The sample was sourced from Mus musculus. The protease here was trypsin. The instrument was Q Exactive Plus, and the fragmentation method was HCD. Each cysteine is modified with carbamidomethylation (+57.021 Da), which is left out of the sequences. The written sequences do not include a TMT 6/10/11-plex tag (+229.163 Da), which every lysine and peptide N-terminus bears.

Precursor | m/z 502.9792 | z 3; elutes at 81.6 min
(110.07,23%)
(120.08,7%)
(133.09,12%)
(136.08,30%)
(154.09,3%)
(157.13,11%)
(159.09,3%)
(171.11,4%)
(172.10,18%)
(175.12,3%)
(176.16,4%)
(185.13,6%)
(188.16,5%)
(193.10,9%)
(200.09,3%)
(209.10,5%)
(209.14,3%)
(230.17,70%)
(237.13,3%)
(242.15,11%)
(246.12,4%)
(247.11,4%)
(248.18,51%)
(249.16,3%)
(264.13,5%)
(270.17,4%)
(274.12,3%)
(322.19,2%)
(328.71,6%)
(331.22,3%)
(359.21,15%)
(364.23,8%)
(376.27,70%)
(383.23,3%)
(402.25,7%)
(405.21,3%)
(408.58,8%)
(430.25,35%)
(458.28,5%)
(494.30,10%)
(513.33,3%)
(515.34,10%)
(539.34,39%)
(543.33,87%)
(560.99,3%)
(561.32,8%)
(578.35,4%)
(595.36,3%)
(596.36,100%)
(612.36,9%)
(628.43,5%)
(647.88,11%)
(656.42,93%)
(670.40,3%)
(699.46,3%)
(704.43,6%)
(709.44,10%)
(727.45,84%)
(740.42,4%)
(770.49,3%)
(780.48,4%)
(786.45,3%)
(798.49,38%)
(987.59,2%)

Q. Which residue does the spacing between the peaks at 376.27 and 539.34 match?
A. For a gap of 163.07, the match is tyrosine (Y), with residue mass 163.06.

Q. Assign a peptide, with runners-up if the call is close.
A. EALLAALGYK (very strong, 99%)

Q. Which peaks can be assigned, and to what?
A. 136.08 imm Y; 157.13 AL-CO internal; 171.11 LG internal; 185.13 AL internal; 230.17 tag ion; 242.15 ALG internal; 270.17 y2++; 331.22 a1; 359.21 b1; 376.27 y1; 402.25 a2; 405.21 ALGY internal; 430.25 b2; 515.34 a3; 539.34 y2; 543.33 b3; 578.35 y3-H2O; 596.36 y3; 656.42 b4; 699.46 a5; 709.44 y4; 727.45 b5; 770.49 a6; 780.48 y5; 798.49 b6

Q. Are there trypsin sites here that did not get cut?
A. Missed sites: 0.

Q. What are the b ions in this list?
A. b1, b2, b3, b4, b5 and b6.

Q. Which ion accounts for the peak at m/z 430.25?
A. The ion observed at m/z 430.25 is b2. It represents the first 2 residues (EA), charge 1+.

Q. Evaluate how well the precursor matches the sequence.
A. The m/z calculates to 502.9814, so the error is -4.3 ppm.